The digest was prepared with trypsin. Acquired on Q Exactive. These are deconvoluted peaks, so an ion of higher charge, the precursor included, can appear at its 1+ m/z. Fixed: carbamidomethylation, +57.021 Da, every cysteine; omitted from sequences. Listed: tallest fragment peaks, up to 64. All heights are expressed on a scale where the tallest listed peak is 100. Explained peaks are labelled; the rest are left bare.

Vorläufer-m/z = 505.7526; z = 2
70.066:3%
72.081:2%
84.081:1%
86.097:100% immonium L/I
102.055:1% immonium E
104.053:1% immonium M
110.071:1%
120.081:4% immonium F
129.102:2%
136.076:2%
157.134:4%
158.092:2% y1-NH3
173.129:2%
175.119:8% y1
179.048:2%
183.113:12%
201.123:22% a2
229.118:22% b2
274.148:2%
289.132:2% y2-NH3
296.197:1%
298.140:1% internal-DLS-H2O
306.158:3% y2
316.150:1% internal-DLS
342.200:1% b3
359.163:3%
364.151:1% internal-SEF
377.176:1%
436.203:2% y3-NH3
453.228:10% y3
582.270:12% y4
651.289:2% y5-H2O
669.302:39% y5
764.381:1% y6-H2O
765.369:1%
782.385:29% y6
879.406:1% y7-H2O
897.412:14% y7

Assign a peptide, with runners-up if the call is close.
LDLSEFMR
Confidence: 99%

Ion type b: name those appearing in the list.
b2 and b3.